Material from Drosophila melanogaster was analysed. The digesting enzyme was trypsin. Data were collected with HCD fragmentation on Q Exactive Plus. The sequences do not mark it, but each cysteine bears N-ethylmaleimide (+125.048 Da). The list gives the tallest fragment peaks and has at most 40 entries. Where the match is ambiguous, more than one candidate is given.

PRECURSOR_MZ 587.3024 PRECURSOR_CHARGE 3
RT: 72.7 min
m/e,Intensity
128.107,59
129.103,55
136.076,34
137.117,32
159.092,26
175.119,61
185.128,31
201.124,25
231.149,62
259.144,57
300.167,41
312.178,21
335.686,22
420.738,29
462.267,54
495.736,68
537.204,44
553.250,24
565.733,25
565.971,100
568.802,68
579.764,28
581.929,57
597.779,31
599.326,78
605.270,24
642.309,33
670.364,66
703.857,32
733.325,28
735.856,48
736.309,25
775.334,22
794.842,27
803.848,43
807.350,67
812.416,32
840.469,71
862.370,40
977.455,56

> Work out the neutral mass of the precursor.
First m/z − 1.00728, then × 3: 1758.885 Da.

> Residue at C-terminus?
Arginine [R].

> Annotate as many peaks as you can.
175.119: y1 +R, 462.267: y4 +SLS, 599.326: y5 +H, 300.167: y5^2, 670.364: y6 +A, 335.686: y6^2, 840.469: y8 +GL, 420.738: y8^2, 605.270: b5, 736.309: b6 +M, 807.350: b7 +A, 977.455: b9 +LG, 565.971: p-CH4SO^3

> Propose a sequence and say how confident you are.
REM[Oxidation]TAMALGLAHSLSR, probability 90% or REMTAM[Oxidation]ALGLAHSLSR, probability 5%
These differ only in where the modification sits.

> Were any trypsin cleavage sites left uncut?
1 altogether: after R1.

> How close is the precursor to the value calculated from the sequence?
Compared with the calculated m/z (587.3029), the error amounts to -0.9 ppm.